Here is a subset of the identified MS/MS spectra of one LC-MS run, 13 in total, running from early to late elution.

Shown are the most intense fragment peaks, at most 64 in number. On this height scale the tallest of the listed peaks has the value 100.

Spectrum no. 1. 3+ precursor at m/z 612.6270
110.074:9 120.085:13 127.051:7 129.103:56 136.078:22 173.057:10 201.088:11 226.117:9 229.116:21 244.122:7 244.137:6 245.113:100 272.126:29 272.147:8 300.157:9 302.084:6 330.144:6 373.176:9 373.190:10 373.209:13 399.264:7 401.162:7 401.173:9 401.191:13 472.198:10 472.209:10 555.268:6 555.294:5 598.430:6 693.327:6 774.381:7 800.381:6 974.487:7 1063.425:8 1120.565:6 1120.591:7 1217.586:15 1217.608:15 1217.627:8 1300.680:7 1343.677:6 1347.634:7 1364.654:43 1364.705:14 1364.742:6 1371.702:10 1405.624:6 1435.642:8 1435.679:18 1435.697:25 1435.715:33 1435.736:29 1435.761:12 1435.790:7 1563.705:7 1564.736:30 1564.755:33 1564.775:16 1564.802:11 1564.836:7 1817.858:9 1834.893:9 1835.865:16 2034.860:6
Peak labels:
245.113  y2
373.209  y3
800.381  y7
1217.586  y11
1364.654  y12
1435.697  y13
1564.736  y14
173.057  b2
272.126  b3
401.162  b4
472.209  b5
1347.634  y12-NH3
1371.702  y13-CH4SO
401.191  b8-NH3^2
1835.865  precursor
300.157  int. VEA
Rank 1: GDVEAFAKAM(ox)QNNAKPE
Conf.: 99%

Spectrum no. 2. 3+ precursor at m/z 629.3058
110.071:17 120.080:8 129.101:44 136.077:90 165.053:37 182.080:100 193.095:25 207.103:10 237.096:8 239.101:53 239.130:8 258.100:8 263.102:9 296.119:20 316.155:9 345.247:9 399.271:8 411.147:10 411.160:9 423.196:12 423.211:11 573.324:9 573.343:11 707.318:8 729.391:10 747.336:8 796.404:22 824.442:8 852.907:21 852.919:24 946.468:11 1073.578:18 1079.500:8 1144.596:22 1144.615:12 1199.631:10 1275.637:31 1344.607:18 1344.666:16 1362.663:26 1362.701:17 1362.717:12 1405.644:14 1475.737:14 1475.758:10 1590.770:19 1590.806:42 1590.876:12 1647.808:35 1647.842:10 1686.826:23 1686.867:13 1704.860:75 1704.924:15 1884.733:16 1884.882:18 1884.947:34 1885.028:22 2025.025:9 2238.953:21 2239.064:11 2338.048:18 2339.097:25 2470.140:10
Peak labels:
182.080  y1
239.101  y2
296.119  y3
411.147  y4
573.343  b5
1073.578  b10
1144.596  b11
1275.637  b12
1362.663  b13
1475.758  b14
1590.770  b15
1647.808  b16
1704.860  b17
852.919  b17^2
1344.666  b13-H2O
729.391  b14-H2O^2
1686.826  b17-H2O
136.077  Y immonium
Rank 1: IAKIM(ox)KGEADAMSLDGGY
Conf.: 99%

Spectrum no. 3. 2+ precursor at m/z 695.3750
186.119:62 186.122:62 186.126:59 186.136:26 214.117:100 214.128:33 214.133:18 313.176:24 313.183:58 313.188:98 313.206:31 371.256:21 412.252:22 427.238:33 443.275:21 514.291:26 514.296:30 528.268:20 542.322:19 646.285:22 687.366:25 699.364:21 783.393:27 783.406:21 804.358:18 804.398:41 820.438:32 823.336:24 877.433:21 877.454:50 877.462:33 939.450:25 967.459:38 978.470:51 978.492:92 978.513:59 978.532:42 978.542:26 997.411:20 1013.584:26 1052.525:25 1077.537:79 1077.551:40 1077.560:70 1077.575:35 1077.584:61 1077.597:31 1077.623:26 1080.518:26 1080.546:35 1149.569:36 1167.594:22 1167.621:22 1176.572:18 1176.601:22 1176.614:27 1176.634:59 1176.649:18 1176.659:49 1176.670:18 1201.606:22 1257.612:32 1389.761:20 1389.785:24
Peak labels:
820.438  y8
877.454  y9
978.492  y10
1077.560  y11
1176.634  y12
214.117  b2
313.188  b3
412.252  b4
186.122  a2
Rank 1: NVVVTGGKVADM(ox)AL
Conf.: 90%

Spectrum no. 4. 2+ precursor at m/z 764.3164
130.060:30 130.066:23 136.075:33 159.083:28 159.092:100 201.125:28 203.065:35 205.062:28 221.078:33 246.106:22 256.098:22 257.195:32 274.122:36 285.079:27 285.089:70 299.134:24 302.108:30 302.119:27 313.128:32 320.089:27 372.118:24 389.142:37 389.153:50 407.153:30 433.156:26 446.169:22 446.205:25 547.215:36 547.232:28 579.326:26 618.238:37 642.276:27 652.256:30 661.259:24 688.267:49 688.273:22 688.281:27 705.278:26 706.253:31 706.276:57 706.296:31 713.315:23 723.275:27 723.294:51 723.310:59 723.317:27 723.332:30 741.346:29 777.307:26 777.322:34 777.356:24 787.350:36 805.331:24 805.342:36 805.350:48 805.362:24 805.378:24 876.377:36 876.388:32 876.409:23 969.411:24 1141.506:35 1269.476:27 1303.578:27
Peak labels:
221.078  y2
407.153  y3
652.256  y6
723.294  y7
201.125  b2
706.276  b7
805.342  b8
876.377  b9
203.065  y2-H2O
389.142  y3-H2O
705.278  y7-H2O
642.276  b7-CH4SO
688.267  b7-H2O
741.346  b8-CH4SO
320.089  int. DGM(ox)
446.169  int. GSWD
159.092  W immonium
Rank 1: VTDDGM(ox)AVATGSWDS
Conf.: 90%

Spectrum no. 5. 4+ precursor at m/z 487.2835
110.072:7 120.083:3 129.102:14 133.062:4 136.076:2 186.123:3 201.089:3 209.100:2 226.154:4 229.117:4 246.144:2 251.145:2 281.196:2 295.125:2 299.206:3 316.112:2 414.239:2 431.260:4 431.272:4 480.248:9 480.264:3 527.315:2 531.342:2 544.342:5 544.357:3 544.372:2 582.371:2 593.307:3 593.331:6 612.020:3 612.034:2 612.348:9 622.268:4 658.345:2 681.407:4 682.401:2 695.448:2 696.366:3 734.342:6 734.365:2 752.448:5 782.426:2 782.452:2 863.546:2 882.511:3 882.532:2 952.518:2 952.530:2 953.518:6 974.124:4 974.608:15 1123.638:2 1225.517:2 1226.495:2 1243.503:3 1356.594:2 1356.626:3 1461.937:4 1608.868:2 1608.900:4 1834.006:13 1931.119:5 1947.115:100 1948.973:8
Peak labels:
133.062  y1
246.144  y2
431.260  y4
544.342  y5
681.407  y6
752.448  y7
952.518  y9
695.448  b6
229.117  y2-NH3
414.239  y4-NH3
527.315  y5-NH3
110.072  H immonium
Rank 1: LPKKLDEAVAEAHLGKLN
Conf.: 90%

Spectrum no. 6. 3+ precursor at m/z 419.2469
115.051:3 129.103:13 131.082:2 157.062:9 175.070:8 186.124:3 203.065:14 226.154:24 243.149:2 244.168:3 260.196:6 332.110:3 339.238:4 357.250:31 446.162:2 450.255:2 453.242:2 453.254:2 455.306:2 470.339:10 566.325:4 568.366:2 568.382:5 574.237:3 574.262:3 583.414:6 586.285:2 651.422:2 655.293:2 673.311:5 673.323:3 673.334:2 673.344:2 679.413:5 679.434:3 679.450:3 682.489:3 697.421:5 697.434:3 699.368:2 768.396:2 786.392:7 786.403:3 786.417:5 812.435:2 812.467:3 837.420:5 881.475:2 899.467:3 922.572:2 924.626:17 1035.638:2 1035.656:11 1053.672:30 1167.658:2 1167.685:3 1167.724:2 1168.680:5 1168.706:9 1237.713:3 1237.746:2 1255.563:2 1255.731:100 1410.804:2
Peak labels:
260.196  y2
357.250  y3
470.339  y4
583.414  y5
682.489  y6
924.626  y9
1053.672  y10
1168.706  y11
203.065  b2
332.110  b3
574.237  b6
673.311  b7
786.403  b8
899.467  b9
339.238  y3-H2O
1035.656  y10-H2O
655.293  b7-H2O
768.396  b8-H2O
881.475  b9-H2O
175.070  a2
1255.731  precursor
Rank 1: SDEGGKVLLPKL
Conf.: 99%

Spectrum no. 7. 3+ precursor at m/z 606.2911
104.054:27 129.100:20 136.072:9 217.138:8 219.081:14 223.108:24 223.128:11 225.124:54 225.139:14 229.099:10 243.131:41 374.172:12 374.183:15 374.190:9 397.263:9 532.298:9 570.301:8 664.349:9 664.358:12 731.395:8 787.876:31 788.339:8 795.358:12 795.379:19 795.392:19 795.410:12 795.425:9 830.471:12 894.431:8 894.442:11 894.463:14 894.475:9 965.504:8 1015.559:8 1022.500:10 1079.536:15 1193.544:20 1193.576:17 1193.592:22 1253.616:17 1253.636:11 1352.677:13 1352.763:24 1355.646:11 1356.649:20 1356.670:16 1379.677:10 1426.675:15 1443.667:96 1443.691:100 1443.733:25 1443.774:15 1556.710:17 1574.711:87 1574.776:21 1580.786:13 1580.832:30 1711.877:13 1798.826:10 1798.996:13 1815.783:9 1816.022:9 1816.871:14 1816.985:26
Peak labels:
664.349  y6
795.379  y7
894.463  y8
965.504  y9
1022.500  y10
1079.536  y11
1193.576  y12
1356.649  y13
1443.667  y14
1574.711  y15
243.131  b2
374.172  b3
1556.710  b15
1379.677  y14-CH4SO
225.124  b2-H2O
104.054  M immonium
Rank 1: (ac)-SIMSYNGGAVMAM(ox)KGKN
Conf.: 90%

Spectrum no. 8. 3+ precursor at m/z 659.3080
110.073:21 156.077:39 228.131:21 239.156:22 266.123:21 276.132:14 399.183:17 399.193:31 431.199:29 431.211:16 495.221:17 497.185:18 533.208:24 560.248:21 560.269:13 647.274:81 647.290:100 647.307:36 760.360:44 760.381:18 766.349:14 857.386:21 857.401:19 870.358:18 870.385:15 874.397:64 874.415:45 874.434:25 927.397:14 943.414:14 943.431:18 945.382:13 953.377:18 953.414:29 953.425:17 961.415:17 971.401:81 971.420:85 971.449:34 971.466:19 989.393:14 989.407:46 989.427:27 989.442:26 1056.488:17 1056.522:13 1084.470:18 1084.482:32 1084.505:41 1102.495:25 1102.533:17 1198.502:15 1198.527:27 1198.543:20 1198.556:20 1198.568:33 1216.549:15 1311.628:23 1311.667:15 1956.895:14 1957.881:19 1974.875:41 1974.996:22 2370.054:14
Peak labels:
156.077  y1
431.199  y3
560.248  y4
647.274  y5
760.360  y6
874.397  y7
766.349  y13^2
989.427  b9
495.221  b9^2
1102.495  b10
1216.549  b11
266.123  y2-H2O
857.386  y7-NH3
870.358  b8-H2O
971.401  b9-H2O
1084.482  b10-H2O
1198.527  b11-H2O
1311.628  b12-H2O
961.415  a9
110.073  H immonium
Rank 1: ESDIDRDGTINLSEFQH
Conf.: 99%

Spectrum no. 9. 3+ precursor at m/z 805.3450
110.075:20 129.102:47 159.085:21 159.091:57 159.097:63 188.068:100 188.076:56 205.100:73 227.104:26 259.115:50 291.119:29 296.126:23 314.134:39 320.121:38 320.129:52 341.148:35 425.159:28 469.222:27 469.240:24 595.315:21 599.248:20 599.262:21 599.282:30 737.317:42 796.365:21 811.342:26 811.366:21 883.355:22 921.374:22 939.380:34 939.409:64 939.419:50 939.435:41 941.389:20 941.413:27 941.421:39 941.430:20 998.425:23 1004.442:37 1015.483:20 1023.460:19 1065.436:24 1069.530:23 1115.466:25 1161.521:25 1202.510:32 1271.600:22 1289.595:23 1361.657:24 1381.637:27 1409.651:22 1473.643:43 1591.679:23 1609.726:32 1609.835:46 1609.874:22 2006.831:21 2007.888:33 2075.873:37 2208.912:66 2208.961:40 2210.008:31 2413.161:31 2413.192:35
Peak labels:
205.100  y1
320.121  y2
941.413  y8
1115.466  y10
1202.510  y11
599.262  b6
811.342  b8
939.409  b9
2007.888  b19
1004.442  b19^2
296.126  int. SPE-H2O
314.134  int. SPE
341.148  int. PDQ
159.091  W immonium
Rank 1: TPSPESPDQWSSSSPHSNVSDW
Conf.: 90%

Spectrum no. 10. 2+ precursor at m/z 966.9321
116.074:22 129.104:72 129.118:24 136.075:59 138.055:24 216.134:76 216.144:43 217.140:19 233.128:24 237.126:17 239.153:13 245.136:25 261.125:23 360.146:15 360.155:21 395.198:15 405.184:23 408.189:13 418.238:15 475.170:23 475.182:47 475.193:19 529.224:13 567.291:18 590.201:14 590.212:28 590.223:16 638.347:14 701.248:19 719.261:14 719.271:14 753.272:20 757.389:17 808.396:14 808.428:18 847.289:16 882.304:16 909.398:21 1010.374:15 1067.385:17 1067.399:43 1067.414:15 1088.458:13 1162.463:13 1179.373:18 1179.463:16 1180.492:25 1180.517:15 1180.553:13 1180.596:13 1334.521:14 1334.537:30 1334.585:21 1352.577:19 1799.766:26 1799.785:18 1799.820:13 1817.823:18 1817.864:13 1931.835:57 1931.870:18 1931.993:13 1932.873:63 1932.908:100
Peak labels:
1180.596  y11
261.125  b2
408.189  b3
753.272  b6
882.304  b7
1010.374  b8
1067.399  b9
1180.492  b10
1352.577  b12
909.398  b16^2
1162.463  b10-H2O
1334.537  b12-H2O
1799.785  b16-H2O
233.128  a2
360.155  int. PFD
475.182  int. PFDD
590.212  int. PFDDD
136.075  Y immonium
Rank 1: YPFDDDEQGLATYSKSP
Conf.: 85%
Other possibilities: PYFDDDEQGLATYSKSP (15%)

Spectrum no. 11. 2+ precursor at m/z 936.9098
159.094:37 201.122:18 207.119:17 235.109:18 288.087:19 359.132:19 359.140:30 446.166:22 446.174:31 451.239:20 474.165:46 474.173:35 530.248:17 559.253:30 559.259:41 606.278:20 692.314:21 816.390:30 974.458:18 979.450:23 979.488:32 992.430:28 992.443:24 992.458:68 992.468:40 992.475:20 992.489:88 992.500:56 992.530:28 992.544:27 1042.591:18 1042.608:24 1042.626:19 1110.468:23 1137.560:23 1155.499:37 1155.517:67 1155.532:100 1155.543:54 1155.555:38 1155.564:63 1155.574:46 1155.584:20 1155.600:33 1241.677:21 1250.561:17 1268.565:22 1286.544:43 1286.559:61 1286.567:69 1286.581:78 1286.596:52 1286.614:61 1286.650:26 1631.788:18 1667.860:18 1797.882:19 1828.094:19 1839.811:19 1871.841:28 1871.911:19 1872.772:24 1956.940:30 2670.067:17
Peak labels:
606.278  y6
992.468  y10
1155.532  y11
1286.567  y12
816.390  y8-H2O
974.458  y10-H2O
1268.565  y12-H2O
201.122  a2
159.094  W immonium
Rank 1: IDDGWMYGTVERTGDTG
Conf.: 90%

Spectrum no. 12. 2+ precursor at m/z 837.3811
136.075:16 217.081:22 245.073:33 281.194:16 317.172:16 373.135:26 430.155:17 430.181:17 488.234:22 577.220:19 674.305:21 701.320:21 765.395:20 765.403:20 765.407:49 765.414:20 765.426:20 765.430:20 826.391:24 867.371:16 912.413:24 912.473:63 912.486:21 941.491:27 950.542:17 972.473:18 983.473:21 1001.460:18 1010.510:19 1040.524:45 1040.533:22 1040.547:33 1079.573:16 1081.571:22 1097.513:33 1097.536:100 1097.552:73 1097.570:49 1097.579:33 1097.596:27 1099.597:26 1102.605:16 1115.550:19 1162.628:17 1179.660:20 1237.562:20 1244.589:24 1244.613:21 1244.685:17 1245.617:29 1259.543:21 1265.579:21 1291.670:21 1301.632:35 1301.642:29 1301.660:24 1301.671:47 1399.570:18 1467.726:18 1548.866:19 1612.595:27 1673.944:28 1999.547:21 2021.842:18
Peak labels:
765.395  y7
912.473  y8
1040.524  y10
1097.536  y11
1244.613  y12
1301.632  y13
245.073  b2
373.135  b3
430.155  b4
577.220  b5
217.081  a2
1245.617  y12 M+1
Rank 1: DEQGFGGAFPARSFST
Conf.: 90%

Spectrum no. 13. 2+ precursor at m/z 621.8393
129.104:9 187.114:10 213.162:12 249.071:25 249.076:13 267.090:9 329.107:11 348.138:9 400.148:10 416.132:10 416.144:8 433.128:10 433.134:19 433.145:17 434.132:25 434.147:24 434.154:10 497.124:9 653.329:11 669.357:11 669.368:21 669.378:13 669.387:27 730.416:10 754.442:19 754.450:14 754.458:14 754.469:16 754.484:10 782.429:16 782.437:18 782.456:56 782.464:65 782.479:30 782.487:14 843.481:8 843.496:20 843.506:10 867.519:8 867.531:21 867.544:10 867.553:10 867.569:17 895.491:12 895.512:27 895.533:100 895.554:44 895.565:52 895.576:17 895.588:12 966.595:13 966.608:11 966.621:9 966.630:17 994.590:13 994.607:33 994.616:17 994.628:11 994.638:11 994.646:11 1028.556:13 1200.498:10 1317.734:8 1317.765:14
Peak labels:
249.071  y2
348.138  y3
1028.556  y10
669.368  b7
782.456  b8
895.533  b9
994.607  b10
754.458  a8
867.544  a9
966.608  a10
Rank 1: DVGGRIAIIVDD
Conf.: 90%

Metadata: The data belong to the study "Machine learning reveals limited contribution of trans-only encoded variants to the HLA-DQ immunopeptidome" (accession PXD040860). Sample from Homo sapiens. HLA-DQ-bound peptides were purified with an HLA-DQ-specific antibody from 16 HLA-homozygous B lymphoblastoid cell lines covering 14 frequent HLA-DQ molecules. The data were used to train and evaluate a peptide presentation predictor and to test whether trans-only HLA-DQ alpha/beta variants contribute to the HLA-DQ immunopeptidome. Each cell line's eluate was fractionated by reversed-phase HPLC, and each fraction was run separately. The sample: run type: fraction series; strain: IHW09090; material: HLA-homozygous B lymphoblastoid cells; medium: RPMI with 15% fetal bovine serum and sodium pyruvate; extract: HLA-DQ-bound peptides (SPVL3 antibody affinity eluate); fraction: RP-HPLC fraction 21. The experiment did not involve protease digestion of the sample. For these measurements the instrument was TripleTOF 5600.